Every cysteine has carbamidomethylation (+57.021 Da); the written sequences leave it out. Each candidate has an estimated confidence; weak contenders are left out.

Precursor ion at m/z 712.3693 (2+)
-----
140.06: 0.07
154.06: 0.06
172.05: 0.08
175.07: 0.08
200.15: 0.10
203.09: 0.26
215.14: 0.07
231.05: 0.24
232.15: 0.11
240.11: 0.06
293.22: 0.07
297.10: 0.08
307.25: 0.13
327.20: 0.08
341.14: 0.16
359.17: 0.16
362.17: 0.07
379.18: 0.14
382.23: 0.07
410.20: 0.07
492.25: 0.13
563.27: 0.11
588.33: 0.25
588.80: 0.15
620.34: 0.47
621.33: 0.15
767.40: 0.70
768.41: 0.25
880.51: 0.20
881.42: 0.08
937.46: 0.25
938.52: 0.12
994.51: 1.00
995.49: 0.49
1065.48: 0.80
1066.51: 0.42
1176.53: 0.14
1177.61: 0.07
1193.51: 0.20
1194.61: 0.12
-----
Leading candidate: TEQAGGLFGALFGR, 0.99
Modified residues: none | Formula: C64H98N18O19 | Cleavages seen: 12 of 13 | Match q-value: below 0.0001 | Order taken from the database: T1-E2
Identified fragments: 994.51 y10, 1065.48 y11, 767.40 y7, 995.49 y10+i, 620.34 y6, 1066.51 y11+i, 203.09 a2, 937.46 y9, 768.41 y7+i, 231.05 b2, 880.51 y8, 1193.51 y12, 341.14 b3-18, 359.17 b3, 621.33 y6+i, 379.18 y3, 1176.53 y12-17, 492.25 y4, 938.52 y9+i, 1194.61 y12+i, 232.15 y2, 563.27 y5, 175.07 y1, 881.42 y8+i, 362.17 y3-17, 1177.61 y12-17+i, 215.14 y2-17

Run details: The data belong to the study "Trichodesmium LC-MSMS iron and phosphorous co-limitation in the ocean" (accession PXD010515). Species of origin: Trichodesmium erythraeum IMS101. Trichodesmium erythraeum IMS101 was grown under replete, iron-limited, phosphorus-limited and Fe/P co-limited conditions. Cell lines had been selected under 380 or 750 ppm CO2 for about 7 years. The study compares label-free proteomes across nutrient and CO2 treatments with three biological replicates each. Digestion of the proteins employed trypsin. The spectra were recorded on Orbitrap Fusion. Fragment m/z values are accurate only to about 0.5.